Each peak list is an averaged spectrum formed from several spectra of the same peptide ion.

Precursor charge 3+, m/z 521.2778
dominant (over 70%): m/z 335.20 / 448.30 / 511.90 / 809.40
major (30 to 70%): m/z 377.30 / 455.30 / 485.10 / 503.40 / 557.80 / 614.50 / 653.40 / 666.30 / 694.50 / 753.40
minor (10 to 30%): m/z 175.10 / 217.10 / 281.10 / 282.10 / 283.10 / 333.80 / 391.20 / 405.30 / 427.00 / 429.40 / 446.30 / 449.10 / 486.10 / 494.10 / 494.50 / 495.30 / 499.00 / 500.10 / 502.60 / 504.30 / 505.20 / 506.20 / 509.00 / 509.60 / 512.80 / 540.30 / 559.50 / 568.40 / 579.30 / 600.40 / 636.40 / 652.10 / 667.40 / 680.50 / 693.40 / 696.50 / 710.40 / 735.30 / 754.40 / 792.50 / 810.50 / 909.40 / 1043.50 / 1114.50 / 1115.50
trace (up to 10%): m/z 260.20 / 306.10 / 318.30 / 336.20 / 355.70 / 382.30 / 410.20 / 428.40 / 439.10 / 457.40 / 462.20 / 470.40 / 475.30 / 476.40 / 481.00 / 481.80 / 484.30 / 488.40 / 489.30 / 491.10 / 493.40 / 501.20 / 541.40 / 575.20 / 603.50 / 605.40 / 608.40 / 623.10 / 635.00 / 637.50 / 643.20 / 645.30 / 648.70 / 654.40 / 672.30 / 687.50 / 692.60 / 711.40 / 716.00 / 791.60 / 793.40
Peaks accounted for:
y1+ +R	175.10
y2+ +C(cam)	335.20
y3+ +I	448.30
y4++ +A	260.20
y5+ +M(ox)	666.30
y5++	333.80
y6+ +S	753.40
y6++	377.30
y8+ +GV	909.40
y8++	455.30
y9++ +L	511.90
y10++ +I	568.40
y13++ +ANA	696.50
b6+	540.30
b7+ +L	653.40
b8+ +G	710.40
b8++	355.70
b9+ +V	809.40
b9++	405.30
b11+ +SM(ox)	1043.50
b12+ +A	1114.50
b12++	557.80
b13++ +I	614.50
b14++ +C(cam)	694.50
y6-H2O+	735.30
y13-H2O++	687.50
b5-NH3+	410.20
b9-H2O+	791.60
b13-H2O++	605.40
y7++ or b5+	427.00
y3+ isotope	449.10
b6+ isotope	541.40
b7+ isotope	654.40
y5+ isotope	667.40
b8+ isotope	711.40
y6+ isotope	754.40
b9+ isotope	810.50
b12+ isotope	1115.50
Likeliest peptide: LGANAILGVSM(ox)AIC(cam)R, probability 99%
Modifications: oxidation on M11 and carbamidomethylation on C14; Elemental formula: C65H116N20O20S2; Theoretical neutral mass: 1560.8116 Da; Explained intensity: 56%; Species: Schizosaccharomyces pombe; Stretches of unproven order: L1-G2, A3-A5

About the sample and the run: Sample origin: Schizosaccharomyces pombe. Fragmentation: CID. Expect fragment mass errors of up to 0.5 m/z.